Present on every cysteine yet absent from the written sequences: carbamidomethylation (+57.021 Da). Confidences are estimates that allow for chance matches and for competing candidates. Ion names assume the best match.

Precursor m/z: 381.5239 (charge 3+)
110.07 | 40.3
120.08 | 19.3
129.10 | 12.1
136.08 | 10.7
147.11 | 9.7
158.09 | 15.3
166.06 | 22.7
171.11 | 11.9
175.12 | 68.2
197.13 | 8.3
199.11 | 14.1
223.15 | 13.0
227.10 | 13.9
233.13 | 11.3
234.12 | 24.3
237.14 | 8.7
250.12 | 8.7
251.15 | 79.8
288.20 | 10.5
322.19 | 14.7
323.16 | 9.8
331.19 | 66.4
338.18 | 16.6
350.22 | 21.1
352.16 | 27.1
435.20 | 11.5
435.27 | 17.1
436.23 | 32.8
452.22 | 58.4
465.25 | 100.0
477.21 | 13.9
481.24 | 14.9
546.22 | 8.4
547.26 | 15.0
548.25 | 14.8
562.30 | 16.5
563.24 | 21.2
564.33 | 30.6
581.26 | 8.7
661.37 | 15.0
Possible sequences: not identified
Neutral mass: 1141.550 Da

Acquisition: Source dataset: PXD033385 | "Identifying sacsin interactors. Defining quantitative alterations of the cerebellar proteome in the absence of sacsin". The study covers Homo sapiens and Mus musculus. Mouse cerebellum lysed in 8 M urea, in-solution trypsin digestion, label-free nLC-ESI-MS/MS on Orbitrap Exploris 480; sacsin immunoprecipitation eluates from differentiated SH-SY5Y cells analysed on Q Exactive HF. The sample: strain: C57BL/6; material: cerebellum; genotype: Sacs knockout; extract: whole tissue lysate (8 M urea); method: Orbitrap Exploris 480. Peptides were generated by digestion with trypsin. Fragmentation mode: HCD.